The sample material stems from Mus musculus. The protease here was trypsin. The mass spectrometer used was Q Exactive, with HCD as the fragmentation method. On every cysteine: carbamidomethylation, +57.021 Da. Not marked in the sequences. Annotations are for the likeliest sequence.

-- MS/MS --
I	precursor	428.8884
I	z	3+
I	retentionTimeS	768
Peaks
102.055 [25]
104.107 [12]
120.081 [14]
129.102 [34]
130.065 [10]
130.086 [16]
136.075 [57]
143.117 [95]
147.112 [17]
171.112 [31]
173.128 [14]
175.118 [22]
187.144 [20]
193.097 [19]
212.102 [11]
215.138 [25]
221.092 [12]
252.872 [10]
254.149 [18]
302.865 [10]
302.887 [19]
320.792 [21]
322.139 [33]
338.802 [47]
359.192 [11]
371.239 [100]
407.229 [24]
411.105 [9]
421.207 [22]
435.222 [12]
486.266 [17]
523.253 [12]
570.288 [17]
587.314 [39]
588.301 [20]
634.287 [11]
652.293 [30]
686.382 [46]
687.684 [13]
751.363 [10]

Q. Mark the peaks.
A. 147.112 is y1; 523.253 is y4; 652.293 is y5; 751.363 is y6; 215.138 is b2; 435.222 is b4; 129.102 is y1-H2O; 130.086 is y1-NH3; 359.192 is y3-NH3; 634.287 is y5-H2O; 254.149 is b3-H2O; 187.144 is a2; 407.229 is a4; 322.139 is internal TGY; 421.207 is internal TGYV; 102.055 is imm(E); 136.075 is imm(Y)

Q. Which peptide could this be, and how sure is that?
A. ITGYVVEM[+15.9949]QTK [99%]

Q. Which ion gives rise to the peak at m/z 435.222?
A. m/z: 435.222 | Ion: b4 | Description: the first 4 residues (ITGY), charge 1+

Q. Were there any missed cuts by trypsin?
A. Zero missed sites.

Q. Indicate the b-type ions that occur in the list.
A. b2 and b4.

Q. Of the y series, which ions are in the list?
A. y1, y4, y5 and y6.